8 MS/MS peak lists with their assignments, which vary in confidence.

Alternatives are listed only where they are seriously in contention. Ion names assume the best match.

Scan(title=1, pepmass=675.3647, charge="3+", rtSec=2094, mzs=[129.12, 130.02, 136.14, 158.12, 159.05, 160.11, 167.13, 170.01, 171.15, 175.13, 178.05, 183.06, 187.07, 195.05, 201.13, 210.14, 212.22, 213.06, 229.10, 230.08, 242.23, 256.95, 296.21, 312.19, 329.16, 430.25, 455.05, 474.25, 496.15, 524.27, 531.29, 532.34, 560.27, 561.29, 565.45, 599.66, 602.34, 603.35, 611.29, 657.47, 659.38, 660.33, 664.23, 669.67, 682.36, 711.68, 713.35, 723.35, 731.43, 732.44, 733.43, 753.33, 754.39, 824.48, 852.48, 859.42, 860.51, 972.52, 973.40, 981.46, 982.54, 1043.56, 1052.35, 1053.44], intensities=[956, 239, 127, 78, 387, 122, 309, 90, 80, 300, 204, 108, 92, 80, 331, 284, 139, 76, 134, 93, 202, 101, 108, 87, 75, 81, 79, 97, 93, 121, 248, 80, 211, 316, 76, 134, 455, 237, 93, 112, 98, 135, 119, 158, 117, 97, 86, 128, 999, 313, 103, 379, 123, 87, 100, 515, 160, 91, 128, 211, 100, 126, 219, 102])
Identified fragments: y1 +R 175.13, y4 +SIV 474.25, y5 +G 531.29, y6 +A 602.34, y7 +E 731.43, y8 +K 859.42, y8^2 430.25, y9 +L 972.52, y10 +A 1043.56, y17^3 599.66, b2 +EV 229.10, b4 +TH[Carbamidomethyl] 524.27, b5 +S 611.29, b6 +A 682.36, b7 +A 753.33, b8 +V 852.48, b9 +E 981.46, y1-NH3 158.12, y7-H2O 713.35, b3-H2O 312.19, b6-H2O 664.23, a2 201.13, precursor-H2O^3 669.67, y5 iso1 532.34, y6 iso1 603.35, y7 iso1 732.44, b7 iso1 754.39, y8 iso1 860.51, b9 iso1 982.54
Possible peptides:
  EVTH[Carbamidomethyl]SAAVEALKEAGSIVR (0.60)
  [Carbamidomethyl]-EVTHSAAVEALKEAGSIVR (0.10)
The fragments leave the site open.
Neutral mass: 2023.072 Da

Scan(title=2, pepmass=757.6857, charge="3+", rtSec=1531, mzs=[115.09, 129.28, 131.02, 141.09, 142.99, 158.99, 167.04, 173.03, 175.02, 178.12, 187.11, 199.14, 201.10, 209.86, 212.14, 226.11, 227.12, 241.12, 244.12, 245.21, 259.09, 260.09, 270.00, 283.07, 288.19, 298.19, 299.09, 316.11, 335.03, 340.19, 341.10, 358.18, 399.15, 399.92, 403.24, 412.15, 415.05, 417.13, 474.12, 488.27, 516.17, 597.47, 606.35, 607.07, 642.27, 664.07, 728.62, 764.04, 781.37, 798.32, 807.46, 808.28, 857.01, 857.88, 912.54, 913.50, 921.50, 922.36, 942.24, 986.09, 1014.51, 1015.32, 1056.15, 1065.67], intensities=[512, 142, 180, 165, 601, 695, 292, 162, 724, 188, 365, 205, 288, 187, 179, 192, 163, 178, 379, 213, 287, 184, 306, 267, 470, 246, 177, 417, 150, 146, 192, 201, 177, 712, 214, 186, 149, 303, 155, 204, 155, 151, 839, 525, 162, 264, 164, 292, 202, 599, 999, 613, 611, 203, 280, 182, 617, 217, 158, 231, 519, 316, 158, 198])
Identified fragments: y1 +R 175.02, y5 798.32, y5^2 399.92, y10^2 606.35, y11^2 +D 664.07, y13^2 +AE 764.04, y14^2 +S 807.46, y15^2 +V 857.01, y16^2 +E 921.50, y17^2 +E 986.09, y18^2 +G 1014.51, b2 +AA 142.99, b3 +T 244.12, y3-NH3 474.12, y5-NH3 781.37, y16-H2O^2 912.54, b3-H2O 226.11, b4-H2O 283.07, b5-H2O 412.15, a2 115.09
Possible peptides:
  AATGEEVSAEDLGGADLH[Carbamidomethyl]C[Carbamidomethyl]RR (0.70)
Neutral mass: 2270.035 Da

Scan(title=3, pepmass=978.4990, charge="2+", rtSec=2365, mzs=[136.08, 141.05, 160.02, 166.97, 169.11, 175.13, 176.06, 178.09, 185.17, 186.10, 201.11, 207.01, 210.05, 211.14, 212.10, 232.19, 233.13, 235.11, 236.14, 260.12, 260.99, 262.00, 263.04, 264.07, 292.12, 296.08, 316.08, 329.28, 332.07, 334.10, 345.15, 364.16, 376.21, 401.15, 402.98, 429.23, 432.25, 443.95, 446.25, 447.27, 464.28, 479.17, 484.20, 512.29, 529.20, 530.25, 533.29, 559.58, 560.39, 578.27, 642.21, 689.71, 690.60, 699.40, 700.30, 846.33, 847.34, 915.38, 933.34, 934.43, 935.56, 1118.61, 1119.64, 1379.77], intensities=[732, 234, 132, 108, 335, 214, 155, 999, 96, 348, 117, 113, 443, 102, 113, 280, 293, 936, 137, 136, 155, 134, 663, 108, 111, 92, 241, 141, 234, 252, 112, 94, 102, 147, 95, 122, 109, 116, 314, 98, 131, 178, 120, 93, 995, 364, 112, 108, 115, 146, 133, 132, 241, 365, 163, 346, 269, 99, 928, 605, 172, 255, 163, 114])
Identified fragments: y1 +R 175.13, y2 +G 232.19, y3 +I 345.15, y4 +S 432.25, y5 +P 529.20, y6 +L 642.21, y7 +G 699.40, y8 +F 846.33, y9 +S 933.34, y10 +K[Carbamidomethyl] 1118.61, y12^2 +PY 689.71, b2 +VY 263.04, b3 +A 334.10, b5 +ED 578.27, y9-H2O 915.38, b3-H2O 316.08, a2 235.11, y5-NH3 or b8^2 512.29, imm Y 136.08, y5 iso1 530.25, y7 iso1 700.30, y9 iso1 934.43, y10 iso1 1119.64
Possible peptides:
  VYAEDPYK[Carbamidomethyl]SFGLPSIGR (0.75)
Neutral mass: 1954.983 Da

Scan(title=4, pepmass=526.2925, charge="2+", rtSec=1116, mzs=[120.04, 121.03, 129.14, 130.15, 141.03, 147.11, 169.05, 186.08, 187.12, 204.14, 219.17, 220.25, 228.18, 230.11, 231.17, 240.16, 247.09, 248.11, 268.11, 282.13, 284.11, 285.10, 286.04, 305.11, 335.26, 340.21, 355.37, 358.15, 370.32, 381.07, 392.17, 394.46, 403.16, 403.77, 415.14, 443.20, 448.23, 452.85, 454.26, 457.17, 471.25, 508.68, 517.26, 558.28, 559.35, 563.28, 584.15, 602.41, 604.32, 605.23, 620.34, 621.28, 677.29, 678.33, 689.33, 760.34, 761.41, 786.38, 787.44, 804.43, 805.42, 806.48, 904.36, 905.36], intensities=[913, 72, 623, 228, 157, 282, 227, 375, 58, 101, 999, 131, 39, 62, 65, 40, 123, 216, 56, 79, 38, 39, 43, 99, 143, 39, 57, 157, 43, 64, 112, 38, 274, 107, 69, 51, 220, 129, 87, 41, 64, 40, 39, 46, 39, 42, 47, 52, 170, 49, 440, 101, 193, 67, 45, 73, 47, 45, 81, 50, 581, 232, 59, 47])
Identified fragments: y1 +K 147.11, y2 +T 248.11, y3 +S 335.26, y4 +I 448.23, y5 +D 563.28, y5^2 282.13, y6 +G 620.34, y7 +K[Carbamidomethyl] 805.42, y8^2 +V 452.85, b2 +FV 247.09, b5 +K[Carbamidomethyl]GD 604.32, b7 +IS 804.43, y1-H2O 129.14, y2-NH3 231.17, b3-NH3 415.14, b4-H2O 471.25, b7-H2O 786.38, a2 219.17, y7^2 or b7^2 403.16, b7-NH3 or y7-H2O 787.44, precursor-H2O^2 517.26, b5 iso1 605.23, y6 iso1 621.28, y7 iso1 806.48
Possible peptides:
  FVK[Carbamidomethyl]GDISTK (0.75)
Neutral mass: 1050.570 Da

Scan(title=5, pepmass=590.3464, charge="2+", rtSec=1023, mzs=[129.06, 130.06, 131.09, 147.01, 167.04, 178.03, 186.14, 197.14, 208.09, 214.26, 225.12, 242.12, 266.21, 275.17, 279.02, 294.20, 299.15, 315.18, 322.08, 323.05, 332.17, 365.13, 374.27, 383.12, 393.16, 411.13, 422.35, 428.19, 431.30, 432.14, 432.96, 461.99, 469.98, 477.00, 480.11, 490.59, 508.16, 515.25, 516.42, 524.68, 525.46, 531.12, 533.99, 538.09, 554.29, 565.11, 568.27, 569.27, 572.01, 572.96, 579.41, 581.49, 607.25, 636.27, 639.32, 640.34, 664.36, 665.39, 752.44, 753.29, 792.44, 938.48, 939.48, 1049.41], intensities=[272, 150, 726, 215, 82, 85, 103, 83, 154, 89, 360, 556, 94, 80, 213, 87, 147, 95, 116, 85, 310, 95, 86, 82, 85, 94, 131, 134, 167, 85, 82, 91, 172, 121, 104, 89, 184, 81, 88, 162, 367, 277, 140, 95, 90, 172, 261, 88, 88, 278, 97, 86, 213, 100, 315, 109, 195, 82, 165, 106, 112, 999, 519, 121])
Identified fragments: y1 +K 147.01, y2 +K[Carbamidomethyl] 332.17, y3 +V 431.30, y4 +H 568.27, y5 +A 639.32, y6 +I 752.44, y8 +GE 938.48, y9^2 +Q 533.99, b2 +LQ 242.12, b3 +G 299.15, b4 +E 428.19, y1-H2O 129.06, y2-NH3 315.18, b2-NH3 225.12, b4-NH3 411.13, precursor-H2O^2 581.49, y4 iso1 569.27, y5 iso1 640.34, y8 iso1 939.48
Possible peptides:
  LQGEIAHVK[Carbamidomethyl]K (0.55)
  LQGEIAH[Carbamidomethyl]VKK (0.20)
The fragments leave the site open.
Neutral mass: 1178.678 Da

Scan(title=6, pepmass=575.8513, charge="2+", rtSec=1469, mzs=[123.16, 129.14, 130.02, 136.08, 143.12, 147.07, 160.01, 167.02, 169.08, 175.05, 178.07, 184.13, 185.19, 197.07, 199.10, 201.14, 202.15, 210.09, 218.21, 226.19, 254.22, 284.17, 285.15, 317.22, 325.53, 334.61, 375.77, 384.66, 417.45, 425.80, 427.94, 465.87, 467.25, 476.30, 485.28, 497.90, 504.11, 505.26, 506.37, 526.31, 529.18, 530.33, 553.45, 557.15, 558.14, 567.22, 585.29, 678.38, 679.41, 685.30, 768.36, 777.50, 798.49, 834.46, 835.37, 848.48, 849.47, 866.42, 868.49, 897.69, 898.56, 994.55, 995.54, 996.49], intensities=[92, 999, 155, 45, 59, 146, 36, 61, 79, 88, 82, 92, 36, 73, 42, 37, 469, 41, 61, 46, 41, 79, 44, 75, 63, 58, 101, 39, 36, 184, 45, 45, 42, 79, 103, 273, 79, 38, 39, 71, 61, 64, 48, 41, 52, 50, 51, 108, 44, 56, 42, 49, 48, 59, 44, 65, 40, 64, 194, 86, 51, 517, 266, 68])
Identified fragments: y1 +K 147.07, y2 +A 218.21, y3 +V 317.22, y5 +PD 529.18, y6 +R 685.30, y7 +I 798.49, y8 +V 897.69, y9 +P 994.55, y9^2 497.90, b2 +[Carbamidomethyl]-VP 254.22, b7 834.46, y2-NH3 201.14, a1 129.14, a2 226.19, y8 iso1 898.56, y9 iso1 995.54
Possible peptides:
  [Carbamidomethyl]-VPVIRPDVAK (0.90)
Share of listed intensity explained: 44%
Neutral mass: 1149.688 Da

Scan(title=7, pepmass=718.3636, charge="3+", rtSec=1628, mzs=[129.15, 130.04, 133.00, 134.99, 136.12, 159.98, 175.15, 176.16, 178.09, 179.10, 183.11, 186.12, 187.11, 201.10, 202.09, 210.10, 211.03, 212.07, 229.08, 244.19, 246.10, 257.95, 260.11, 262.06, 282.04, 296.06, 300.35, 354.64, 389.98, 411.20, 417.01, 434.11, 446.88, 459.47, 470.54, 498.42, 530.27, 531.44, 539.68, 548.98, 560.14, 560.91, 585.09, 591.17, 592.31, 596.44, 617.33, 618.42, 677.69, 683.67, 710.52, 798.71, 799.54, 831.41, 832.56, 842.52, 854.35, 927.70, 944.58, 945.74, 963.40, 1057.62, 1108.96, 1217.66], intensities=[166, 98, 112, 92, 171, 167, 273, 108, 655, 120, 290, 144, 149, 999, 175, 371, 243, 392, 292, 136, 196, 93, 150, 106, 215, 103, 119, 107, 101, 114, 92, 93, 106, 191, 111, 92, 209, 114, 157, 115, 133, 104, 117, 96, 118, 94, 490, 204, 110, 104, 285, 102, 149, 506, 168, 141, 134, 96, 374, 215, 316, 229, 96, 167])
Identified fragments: y1 +R 175.15, y5 530.27, y6 +S 617.33, y8 +DV 831.41, y9 +L 944.58, y10 +I 1057.62, y11 +C[Carbamidomethyl] 1217.66, y16^2 927.70, y17^2 +A 963.40, b2 +EV 229.08, b9^2 548.98, b4-H2O 411.20, b10-H2O^2 596.44, b12-H2O^2 710.52, a2 201.10, y6 iso1 618.42, y8 iso1 832.56, y9 iso1 945.74
Possible peptides:
  EVAEQGK[Carbamidomethyl]HC[Carbamidomethyl]ILDVSANAVR (0.45)
  EVAEQGKH[Carbamidomethyl]C[Carbamidomethyl]ILDVSANAVR (0.25)
The fragments leave the site open.
Neutral mass: 2152.069 Da

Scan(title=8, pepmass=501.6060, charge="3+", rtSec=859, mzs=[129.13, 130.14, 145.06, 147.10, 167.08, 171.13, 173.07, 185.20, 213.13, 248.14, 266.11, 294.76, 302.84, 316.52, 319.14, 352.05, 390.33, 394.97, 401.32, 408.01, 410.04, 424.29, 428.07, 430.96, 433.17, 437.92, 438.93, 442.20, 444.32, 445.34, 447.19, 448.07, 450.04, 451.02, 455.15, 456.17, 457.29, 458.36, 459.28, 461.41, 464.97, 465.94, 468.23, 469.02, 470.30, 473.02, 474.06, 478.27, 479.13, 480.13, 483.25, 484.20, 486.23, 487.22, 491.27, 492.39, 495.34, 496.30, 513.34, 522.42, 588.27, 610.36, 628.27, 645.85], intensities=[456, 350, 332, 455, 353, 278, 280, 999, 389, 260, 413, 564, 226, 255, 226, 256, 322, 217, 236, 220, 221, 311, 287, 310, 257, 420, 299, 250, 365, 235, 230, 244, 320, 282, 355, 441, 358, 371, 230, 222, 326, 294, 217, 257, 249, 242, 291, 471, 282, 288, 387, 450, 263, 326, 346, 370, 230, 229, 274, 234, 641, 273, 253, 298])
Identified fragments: y1 +K 147.10, y2 +T 248.14, y3 +A 319.14, y5 +TA 491.27, y6 +P 588.27, y10^2 513.34, y11^2 +H[Carbamidomethyl] 610.36, y12^2 +A 645.85, b2 +VI 213.13, b4 +AH[Carbamidomethyl] 478.27, b8^2 458.36, b12^2 628.27, y1-H2O 129.13, a2 185.20
Possible peptides:
  VIAH[Carbamidomethyl]GKDHPTAATK (0.30)
  VIAHGKDH[Carbamidomethyl]PTAATK (0.30)
  VIAHGK[Carbamidomethyl]DHPTAATK (0.10)
The fragments leave the site open.
Neutral mass: 1501.796 Da

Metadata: The biological material was derived from Rattus norvegicus. The study engineers a paralog-selective ligand for the PDZ domains of PSD-95 by fusing a phage-display-selected fibronectin domain (Xph20) to a PDZ-binding motif (ETWV). Biotinylated Xph20-ETWV, a naive-scaffold fusion (Xph0-ETWV) and a non-binding control (mScarlet-I) were used as baits in pull-downs from rat brain lysate, in triplicate, and bound proteins were identified by LC-MS/MS. Conditions of this sample: strain: Sprague-Dawley; material: brain lysate pull-down; extract: streptavidin pull-down, in-gel tryptic digest. Enzyme used for proteolysis: trypsin. Instrument: Orbitrap Fusion Lumos; fragmentation: HCD. Fragment m/z values are accurate only to about 0.5.